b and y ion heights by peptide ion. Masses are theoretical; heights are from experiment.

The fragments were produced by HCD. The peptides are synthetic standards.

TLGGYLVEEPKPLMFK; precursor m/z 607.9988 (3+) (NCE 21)
215.139 16 b2
609.334 1 y10²⁺
665.876 3 y11²⁺
747.407 2 y12²⁺
775.918 4 y13²⁺
804.429 100 y14²⁺
860.971 3 y15²⁺

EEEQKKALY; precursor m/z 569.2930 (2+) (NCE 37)
182.081 100 y1
259.092 33 b2
295.165 47 y2
388.135 9 b3
478.756 40 b8²⁺
494.297 35 y4
504.772 13 y8²⁺
622.392 43 y5
750.451 15 y6
772.384 13 b6
843.421 30 b7
879.493 16 y7
956.505 15 b8

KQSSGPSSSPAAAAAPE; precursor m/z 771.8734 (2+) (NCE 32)
245.113 100 y2
316.150 8 y3
507.746 3 b11²⁺
543.265 7 b12²⁺
578.783 9 b13²⁺
614.302 3 b14²⁺
672.331 1 b7
759.363 1 b8
846.395 3 b9
1014.485 2 b11
1085.522 2 b12
1156.559 2 b13
1227.596 3 b14
1298.634 9 b15

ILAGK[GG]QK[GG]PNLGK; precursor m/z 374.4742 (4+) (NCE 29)
147.113 21 y1
204.134 47 y2
227.175 25 b2
264.661 14 y5²⁺
317.218 27 y3
385.730 8 y6²⁺
431.261 16 y4
528.314 100 y5
570.828 14 y8²⁺
599.339 7 y9²⁺
634.857 5 y10²⁺
770.452 12 y6
898.510 7 y7